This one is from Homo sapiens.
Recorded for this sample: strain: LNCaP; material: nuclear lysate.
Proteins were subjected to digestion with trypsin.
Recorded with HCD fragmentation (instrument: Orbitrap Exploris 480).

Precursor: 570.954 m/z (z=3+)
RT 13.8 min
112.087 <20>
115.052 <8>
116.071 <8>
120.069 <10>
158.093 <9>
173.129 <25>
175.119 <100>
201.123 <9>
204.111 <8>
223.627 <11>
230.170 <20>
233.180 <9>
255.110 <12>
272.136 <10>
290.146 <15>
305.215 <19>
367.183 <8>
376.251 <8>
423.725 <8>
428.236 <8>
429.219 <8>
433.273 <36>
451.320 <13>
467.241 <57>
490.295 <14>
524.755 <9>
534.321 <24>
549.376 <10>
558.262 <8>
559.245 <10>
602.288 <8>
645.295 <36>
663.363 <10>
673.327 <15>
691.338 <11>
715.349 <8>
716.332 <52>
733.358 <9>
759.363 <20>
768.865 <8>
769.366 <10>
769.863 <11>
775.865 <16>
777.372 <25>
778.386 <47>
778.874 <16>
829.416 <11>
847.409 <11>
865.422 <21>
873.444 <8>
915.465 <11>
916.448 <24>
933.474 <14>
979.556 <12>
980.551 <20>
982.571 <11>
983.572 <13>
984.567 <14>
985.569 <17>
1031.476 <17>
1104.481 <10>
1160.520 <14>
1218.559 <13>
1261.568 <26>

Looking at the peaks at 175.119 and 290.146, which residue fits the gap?
The gap amounts to 115.027; the matching residue is aspartate (D) at residue mass 115.027.

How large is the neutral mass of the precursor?
1709.840 Da, calculated as (m/z − 1.00728) × 3.

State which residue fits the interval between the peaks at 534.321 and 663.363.
Observed 129.042, residue mass 129.043, matched to glutamate (E).

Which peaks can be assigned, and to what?
imm(R-NH3) (112.09); y1-NH3 (158.09); SL-CO internal (173.13); y1 (175.12); SL internal (201.12); y3 2+ (223.63); y2-H2O (272.14); y2 (290.15); intact tag (305.22); y6 2+ (367.18); y7 2+ (423.73); y3-H2O (428.24); y3-NH3 (429.22); b1 (433.27); y8 2+ (467.24); y9 2+ (524.76); b2 (534.32); y4-NH3 (558.26); y5-NH3 (645.30); b3 (663.36); y6-H2O (715.35); y6-NH3 (716.33); y6 (733.36); b4 (778.39); y7-NH3 (829.42); b5-H2O (847.41); b5 (865.42); y8-H2O (915.47); y8-NH3 (916.45); y8 (933.47); y9-NH3 (1031.48); y10-NH3 (1160.52); y11-NH3 (1261.57)

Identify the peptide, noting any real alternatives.
[TMTpro]-QTEDSLASERDR, probability 0.99

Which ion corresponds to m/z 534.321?
It is b2 at m/z 534.321: the first 2 residues (QT), charge 1+.

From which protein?
Kinectin (KTN1, Q86UP2), residues 618 to 629.